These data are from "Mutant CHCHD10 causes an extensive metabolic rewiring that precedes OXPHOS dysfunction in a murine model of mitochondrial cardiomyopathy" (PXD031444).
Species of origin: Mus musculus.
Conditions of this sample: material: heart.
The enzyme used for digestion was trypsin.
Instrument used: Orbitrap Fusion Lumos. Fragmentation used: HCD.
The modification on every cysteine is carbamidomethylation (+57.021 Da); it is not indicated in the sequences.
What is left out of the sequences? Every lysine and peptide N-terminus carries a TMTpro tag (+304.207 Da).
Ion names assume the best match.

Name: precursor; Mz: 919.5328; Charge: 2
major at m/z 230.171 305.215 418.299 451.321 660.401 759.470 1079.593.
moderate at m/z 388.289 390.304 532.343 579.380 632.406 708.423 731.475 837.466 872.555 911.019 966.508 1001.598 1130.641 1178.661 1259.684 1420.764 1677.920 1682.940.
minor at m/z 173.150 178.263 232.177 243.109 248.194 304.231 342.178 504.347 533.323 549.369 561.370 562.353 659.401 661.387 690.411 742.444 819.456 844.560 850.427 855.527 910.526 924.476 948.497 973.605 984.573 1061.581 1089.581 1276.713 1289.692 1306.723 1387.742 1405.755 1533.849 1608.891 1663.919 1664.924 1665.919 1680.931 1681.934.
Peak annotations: 451.32 y1 +K, 579.38 y2 +Q, 708.42 y3 +E, 837.47 y4 +E, 966.51 y5 +E, 1079.59 y6 +L, 1178.66 y7 +V, 1306.72 y8 +Q, 1420.76 y9 +N, 418.30 b1 +L, 532.34 b2 +N, 660.40 b3 +Q, 759.47 b4 +V, 872.56 b5 +L, 1001.60 b6 +E, 1130.64 b7 +E, 1259.68 b8 +E, 1387.74 b9 +Q, 561.37 y2-H2O, 562.35 y2-NH3, 690.41 y3-H2O, 819.46 y4-H2O, 948.50 y5-H2O, 1061.58 y6-H2O, 1289.69 y8-NH3, 742.44 b4-NH3, 855.53 b5-NH3, 984.57 b6-NH3, 390.30 a1, 504.35 a2, 632.41 a3, 731.48 a4, 844.56 a5, 973.61 a6, 910.53 p-H2O^2, 911.02 p-NH3^2, 243.11 internal-NQ, 342.18 internal-NQV, 305.22 tag ion
Match: LNQVLEEEQK
Match confidence: almost certain
Mods: only the fixed ones; Calculated monoisotopic mass: 1837.0442 Da; Precursor error: +3.7 ppm; Share of listed intensity explained: 80%; Cleavages seen: 9 of 9; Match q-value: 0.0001; Taxon: Mus musculus; Neutral mass: 1837.051 Da